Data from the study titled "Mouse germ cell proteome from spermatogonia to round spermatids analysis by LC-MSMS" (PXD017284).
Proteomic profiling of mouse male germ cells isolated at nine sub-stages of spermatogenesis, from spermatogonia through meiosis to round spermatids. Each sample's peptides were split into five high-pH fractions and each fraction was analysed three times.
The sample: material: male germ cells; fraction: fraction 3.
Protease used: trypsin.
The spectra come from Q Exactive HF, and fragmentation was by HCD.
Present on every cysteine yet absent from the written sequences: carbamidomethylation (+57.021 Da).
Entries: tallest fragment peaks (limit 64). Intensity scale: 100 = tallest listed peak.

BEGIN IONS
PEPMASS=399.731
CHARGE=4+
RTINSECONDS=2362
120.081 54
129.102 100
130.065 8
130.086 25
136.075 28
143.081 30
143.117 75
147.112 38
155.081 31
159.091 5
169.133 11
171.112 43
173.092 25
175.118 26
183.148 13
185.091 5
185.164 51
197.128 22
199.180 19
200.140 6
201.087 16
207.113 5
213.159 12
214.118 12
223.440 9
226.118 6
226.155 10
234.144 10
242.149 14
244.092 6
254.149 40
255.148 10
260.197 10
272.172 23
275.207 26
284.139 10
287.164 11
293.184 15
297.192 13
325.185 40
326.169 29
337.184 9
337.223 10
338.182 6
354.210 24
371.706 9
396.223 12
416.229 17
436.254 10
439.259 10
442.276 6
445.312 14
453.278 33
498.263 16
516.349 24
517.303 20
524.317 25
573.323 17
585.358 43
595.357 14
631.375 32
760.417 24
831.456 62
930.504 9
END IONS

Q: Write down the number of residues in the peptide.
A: Number of residues: 17.

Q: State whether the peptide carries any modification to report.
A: No, none.

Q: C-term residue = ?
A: K, that is, lysine.

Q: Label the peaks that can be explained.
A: y1 147.112, y2 275.207, y4 445.312, y5 516.349, y6 631.375, y7 760.417, y7^3 254.149, y8 831.456, y8^2 416.229, b2 200.140, b3 297.192, b4 354.210, b5 453.278, b6 524.317, b7 595.357, y1-H2O 129.102, y1-NH3 130.086, y7-H2O^2 371.706, b4-NH3 337.184, b5-NH3 436.254, b8-NH3^2 325.185, internal AAA 214.118, internal APG 226.118, internal VAA 242.149, internal DAG 244.092, internal PGVAA 396.223

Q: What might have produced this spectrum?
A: KAPGVAAAVAEDAGLKK [confident, 99%]